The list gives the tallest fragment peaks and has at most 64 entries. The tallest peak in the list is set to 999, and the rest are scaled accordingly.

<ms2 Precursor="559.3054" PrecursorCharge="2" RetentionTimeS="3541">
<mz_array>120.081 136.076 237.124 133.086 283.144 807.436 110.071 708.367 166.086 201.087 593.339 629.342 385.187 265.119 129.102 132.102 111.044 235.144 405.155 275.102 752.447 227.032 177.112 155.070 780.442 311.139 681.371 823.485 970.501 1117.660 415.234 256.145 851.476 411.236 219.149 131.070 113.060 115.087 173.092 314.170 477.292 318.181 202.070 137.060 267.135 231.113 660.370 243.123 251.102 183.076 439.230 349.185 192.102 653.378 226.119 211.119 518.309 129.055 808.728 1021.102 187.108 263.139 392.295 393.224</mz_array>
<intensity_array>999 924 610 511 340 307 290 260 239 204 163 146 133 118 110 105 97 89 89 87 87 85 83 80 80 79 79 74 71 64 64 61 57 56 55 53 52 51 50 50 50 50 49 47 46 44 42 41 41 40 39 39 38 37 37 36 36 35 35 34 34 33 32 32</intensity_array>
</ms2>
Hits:
  VYRVYVATF (firm, 99%)
Chemical formula: C55H80N12O13
Error: -0.5 ppm
Intensity explained: 34%
Bonds covered: 6 of 8
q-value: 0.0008
Ions assigned:
120.081 Imm-F
136.076 Imm-Y
166.086 y1
235.144 a2
752.447 a6
780.442 b6
681.371 b5
823.485 a7
851.476 b7
267.135 y2
653.378 a5
518.309 b4
263.139 b2
Likely interfering peptide: FYVDTVRAF (2+, m/z 559.29): y2 237.124, b2 311.139, y3 393.224, y5 593.339, y6 708.367, y7 807.436, y8 970.501

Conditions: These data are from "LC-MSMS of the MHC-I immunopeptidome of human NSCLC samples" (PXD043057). The sample was taken from Homo sapiens. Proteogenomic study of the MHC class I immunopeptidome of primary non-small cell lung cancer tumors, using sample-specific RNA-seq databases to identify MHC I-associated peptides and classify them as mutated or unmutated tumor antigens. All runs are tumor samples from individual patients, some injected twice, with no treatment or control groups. The sample: material: lung tumor tissue; clinical group: non-small cell lung carcinoma; extract: MHC class I immunoprecipitation (W6/32), eluted peptides. Digestion: none; peptides measured without protease treatment. The instrument was orbitrap.